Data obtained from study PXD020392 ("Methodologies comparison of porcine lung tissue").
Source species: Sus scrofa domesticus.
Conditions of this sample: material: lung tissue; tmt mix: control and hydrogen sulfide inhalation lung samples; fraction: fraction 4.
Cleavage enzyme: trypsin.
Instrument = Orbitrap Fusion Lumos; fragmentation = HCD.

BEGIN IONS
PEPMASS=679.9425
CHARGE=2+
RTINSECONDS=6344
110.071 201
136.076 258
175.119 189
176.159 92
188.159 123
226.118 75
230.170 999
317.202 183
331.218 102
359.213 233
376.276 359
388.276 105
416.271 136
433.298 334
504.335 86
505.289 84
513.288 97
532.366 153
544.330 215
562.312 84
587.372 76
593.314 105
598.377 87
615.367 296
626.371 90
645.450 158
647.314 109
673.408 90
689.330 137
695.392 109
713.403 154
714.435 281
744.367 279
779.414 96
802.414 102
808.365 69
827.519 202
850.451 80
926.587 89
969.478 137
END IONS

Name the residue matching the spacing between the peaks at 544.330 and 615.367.
Observed difference: 71.037. Matching residue: alanine (A). Residue mass: 71.037.

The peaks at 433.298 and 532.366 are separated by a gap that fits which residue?
The separation is 99.068, consistent with valine (V) at residue mass 99.068.

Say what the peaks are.
* 376.276 = y1 +K(+229.16)
* 433.298 = y2 +G
* 532.366 = y3 +V
* 645.450 = y4 +L
* 317.202 = b1 +(+229.16)-S
* 416.271 = b2 +V
* 544.330 = b3 +Q
* 615.367 = b4 +A
* 714.435 = b5 +V
* 827.519 = b6 +L
* 926.587 = b7 +V
* 388.276 = a2
* 587.372 = a4
* 230.170 = intact tag

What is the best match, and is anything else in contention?
(+229.16)-SVQAVLVGK(+229.16)
Estimated probability: 0.99
Probably mixed in: (+229.16)-EPGLSYEPQPPYM(+15.99)ER (3+, m/z 680.00): y1 175.119, b3 513.288, b4 626.371, b5 713.403, y6 808.365